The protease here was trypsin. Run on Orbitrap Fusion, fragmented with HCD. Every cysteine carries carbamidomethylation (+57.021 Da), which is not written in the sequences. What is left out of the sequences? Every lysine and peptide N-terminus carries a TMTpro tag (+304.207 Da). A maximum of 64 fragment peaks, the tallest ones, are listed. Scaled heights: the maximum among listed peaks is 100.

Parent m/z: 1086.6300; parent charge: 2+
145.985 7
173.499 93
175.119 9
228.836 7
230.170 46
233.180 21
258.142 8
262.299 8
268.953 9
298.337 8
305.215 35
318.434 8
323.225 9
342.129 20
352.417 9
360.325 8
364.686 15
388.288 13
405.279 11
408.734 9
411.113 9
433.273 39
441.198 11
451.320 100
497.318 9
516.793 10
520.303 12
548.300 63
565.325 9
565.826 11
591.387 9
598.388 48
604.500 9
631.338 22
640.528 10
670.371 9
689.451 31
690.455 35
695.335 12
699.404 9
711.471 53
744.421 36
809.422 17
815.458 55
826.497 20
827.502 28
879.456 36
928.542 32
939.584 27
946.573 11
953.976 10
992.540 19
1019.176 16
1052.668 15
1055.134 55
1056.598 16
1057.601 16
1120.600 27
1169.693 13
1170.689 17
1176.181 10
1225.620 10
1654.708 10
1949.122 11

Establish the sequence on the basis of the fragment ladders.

The 2+ precursor at m/z 1086.6300 corresponds to a neutral mass of 2171.245 Da.

y-ion ladder, read starting at the C-terminus, from H2O plus a proton (19.018):
y1 451.320: +432.302 = K(+304.21)
y2 598.388: +147.068 = F
y3 711.471: +113.083 = L/I
y4 826.497: +115.026 = D
y5 939.584: +113.087 = L/I
y6 1052.668: +113.084 = L/I
Mass difference, last y ion to MH+: 1119.58 = a gap, not read here

The b ions, taken from the N-terminus, build up from a proton (1.007):
b1 433.273: +432.266 = Q with the terminal +304.21
b2 548.300: +115.027 = D
b3 695.335: +147.035 = M(+15.99)
b5 879.456: +184.121 = a gap that could be A + L/I
b6 992.540: +113.084 = L/I
b7 1120.600: +128.060 = Q

That gives QDM[+15.9949]{184.121}LQLLDLFK; these steps do not settle the rest. L is written for L/I.

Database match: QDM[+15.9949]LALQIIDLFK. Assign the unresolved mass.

Gap 184.121 -> LA (184.121)
Peptide mass: 2171.252 Da (calculated).

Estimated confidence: 99%
Peak annotations: 305.22 = intact tag | 405.28 = a1 | 433.27 = b1 | 451.32 = y1 | 520.30 = a2 | 548.30 = b2 | 598.39 = y2 | 631.34 = b3-CH4SO | 695.34 = b3 | 711.47 = y3 | 744.42 = b4-CH4SO | 815.46 = b5-CH4SO | 826.50 = y4 | 879.46 = b5 | 928.54 = b6-CH4SO | 939.58 = y5 | 992.54 = b6 | 1052.67 = y6 | 1056.60 = b7-CH4SO | 1057.60 = b7-CH4SO isotope | 1120.60 = b7